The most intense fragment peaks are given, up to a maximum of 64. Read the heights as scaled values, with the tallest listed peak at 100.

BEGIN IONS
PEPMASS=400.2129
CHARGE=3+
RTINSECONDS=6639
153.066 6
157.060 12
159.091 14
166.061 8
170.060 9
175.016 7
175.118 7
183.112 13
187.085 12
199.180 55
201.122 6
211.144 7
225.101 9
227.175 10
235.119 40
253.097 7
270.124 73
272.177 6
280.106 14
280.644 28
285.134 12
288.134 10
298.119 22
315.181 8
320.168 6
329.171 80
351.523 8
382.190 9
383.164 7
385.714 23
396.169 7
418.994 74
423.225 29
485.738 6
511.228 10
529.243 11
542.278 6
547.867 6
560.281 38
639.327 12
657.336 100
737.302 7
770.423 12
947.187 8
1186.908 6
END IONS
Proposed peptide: EWILPHFEK
Reliability: near certain
Close rivals: none close
Bond coverage: 4 of 8 | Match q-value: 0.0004 | From protein: Spermatogenesis-associated protein 20-like TRX domain-containing protein (aq_2146, O67902) | Protein's organism: Aquifex aeolicus | Observed mass: 1197.617 Da | Order taken from the database: E1-I3, F7-K9
Peak labels: Imm-W 159.091 | internal-IL-CO 199.180 | internal-LP 211.144 | internal-IL 227.175 | internal-PH 235.119 | y4++ 280.644 | internal-HF 285.134 | a2 288.134 | b2-H2O 298.119 | y5-H2O++ 320.168 | y5++ 329.171 | internal-PHF 382.190 | y6++ 385.714 | y3 423.225 | internal-PHFE 511.228 | y4-H2O 542.278 | y4 560.281 | y5-H2O 639.327 | y5 657.336 | y6 770.423

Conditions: The sample analysed here came from Aquifex aeolicus. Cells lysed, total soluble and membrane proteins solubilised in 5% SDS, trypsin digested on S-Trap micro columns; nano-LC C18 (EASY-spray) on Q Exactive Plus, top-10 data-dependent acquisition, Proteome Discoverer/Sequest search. Recorded for this sample: strain: VF5; material: cells; medium: SME mineral medium with thiosulfate under H2/CO2; time: late exponential phase; extract: total protein extract (5% SDS), S-Trap digestion. Proteins were subjected to digestion with trypsin. Fragmentation was done with HCD.